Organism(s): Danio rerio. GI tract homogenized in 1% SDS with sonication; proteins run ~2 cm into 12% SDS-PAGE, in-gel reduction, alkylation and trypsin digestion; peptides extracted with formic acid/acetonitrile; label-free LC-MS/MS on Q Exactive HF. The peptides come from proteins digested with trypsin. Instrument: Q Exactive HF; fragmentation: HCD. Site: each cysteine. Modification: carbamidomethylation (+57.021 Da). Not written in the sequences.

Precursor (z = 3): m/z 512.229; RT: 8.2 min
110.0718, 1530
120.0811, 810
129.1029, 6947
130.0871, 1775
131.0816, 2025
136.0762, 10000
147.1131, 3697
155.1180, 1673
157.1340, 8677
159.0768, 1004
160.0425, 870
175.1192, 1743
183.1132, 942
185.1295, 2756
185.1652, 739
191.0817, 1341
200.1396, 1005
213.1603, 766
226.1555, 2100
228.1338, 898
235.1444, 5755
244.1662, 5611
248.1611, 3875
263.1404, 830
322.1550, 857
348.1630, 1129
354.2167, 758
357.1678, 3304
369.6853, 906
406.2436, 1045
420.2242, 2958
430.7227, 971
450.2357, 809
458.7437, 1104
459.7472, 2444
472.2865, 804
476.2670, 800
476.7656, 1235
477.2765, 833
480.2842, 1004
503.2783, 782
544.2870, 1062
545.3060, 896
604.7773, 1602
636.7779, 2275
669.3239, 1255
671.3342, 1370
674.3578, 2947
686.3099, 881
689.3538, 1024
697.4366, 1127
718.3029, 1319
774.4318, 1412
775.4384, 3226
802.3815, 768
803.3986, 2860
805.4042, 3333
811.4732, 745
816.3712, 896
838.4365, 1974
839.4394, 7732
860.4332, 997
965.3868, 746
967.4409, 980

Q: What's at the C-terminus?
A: It is lysine (K).

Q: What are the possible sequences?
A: VYSAM(ox)GNHDYHPK, 99%

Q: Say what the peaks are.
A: 136.08 -> immonium Y, 129.10 -> y1-H2O, 235.14 -> a2, 244.17 -> y2, 147.11 -> y1, 636.78 -> y11 2+, 226.16 -> y2-H2O, 130.09 -> y1-NH3, 604.78 -> y11-CH4SO 2+, 110.07 -> immonium H, 718.30 -> y12 2+, 544.29 -> y4, 967.44 -> y8, 686.31 -> y12-CH4SO 2+, 263.14 -> b2

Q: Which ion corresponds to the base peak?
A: The ion immonium Y accounts for m/z 136.0762: the immonium ion of tyrosine.

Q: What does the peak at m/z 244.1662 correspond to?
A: For m/z 244.1662, the assignment is y2: the last 2 residues (PK), charge 1+.

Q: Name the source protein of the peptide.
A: Acid sphingomyelinase-like phosphodiesterase (smpdl3b, A0A8M1P530), residues 131 to 143.

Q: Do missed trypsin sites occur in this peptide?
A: None present.